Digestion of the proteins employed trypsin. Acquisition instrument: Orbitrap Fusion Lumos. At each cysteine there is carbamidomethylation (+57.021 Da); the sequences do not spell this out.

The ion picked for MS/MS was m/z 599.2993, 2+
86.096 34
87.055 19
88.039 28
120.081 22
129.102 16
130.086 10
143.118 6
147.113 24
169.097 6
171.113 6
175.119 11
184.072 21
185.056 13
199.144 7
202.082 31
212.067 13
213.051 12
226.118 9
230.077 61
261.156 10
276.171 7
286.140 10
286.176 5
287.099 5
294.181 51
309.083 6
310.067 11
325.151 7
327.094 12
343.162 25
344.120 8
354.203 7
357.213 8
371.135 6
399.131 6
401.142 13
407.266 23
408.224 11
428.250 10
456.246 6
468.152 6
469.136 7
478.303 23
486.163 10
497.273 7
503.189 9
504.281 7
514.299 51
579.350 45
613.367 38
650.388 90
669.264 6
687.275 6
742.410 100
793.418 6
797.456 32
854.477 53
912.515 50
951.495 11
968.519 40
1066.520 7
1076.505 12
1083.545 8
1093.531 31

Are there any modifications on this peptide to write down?
No, there is none to report.

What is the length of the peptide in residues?
It contains 11 residues.

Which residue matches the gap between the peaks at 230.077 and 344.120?
The step is 114.043; asparagine (N) has residue mass 114.043 and matches it.

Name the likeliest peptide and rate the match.
NDNGFATALFK
How sure: firm
Competing matches: none

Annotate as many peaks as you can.
147.113: y1
294.181: y2
407.266: y3
478.303: y4
579.350: y5
650.388: y6
797.456: y7
854.477: y8
968.519: y9
1083.545: y10
230.077: b2
344.120: b3
401.142: b4
129.102: y1-H2O
130.086: y1-NH3
276.171: y2-H2O
951.495: y9-NH3
1066.520: y10-NH3
212.067: b2-H2O
213.051: b2-NH3
327.094: b3-NH3
87.055: a1
202.082: a2
286.176: int TAL
287.099: int DNG
357.213: int ATAL
86.096: immonium L/I
88.039: immonium D
120.081: immonium F

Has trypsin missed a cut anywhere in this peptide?
Count: 0.

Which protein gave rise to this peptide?
Chain-length determining protein (CTM53_02025, A0AAJ3RR99), residues 97 to 107 (shared; other genes: 10).

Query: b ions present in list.
b2, b3 and b4.